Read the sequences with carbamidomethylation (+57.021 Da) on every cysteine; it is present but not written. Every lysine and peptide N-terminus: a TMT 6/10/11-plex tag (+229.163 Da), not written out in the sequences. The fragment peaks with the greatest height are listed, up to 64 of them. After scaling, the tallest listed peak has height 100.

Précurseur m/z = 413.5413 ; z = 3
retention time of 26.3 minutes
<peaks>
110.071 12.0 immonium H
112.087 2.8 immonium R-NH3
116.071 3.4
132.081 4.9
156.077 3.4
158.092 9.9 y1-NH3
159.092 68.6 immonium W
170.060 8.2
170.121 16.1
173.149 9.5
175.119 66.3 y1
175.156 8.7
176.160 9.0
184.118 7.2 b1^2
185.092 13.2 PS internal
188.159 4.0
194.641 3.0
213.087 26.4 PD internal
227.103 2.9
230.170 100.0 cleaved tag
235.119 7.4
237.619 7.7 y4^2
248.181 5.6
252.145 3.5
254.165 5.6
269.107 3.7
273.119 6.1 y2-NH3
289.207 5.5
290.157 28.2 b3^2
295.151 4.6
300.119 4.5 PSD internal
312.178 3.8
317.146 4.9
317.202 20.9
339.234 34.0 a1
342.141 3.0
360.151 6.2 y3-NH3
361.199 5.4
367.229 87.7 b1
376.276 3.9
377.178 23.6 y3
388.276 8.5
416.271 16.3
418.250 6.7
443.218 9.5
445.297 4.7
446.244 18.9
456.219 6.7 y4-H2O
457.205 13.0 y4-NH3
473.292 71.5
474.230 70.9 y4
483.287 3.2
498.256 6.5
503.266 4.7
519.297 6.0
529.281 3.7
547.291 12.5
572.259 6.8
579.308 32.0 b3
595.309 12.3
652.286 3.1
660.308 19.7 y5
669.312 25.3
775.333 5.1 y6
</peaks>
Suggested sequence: HPDWPSDR
ID confidence: 0.99
Formula: C52[13C]4H80N15[15N]O16 | Calculated mass: 1237.6043 Da | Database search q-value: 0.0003 | Source protein: Hyaluronidase-2 (Hyal2, O35632) | Protein's organism: Mus musculus

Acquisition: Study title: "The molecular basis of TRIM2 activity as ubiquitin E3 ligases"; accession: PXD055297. Species listed for the study: Homo sapiens and Mus musculus. Conditions of this sample: method: TMT isobaric labelling, high pH reversed-phase fractionation, nanoLC-MS/MS DDA; fraction: fraction 7. The digest was prepared with trypsin. The fragments were produced by HCD.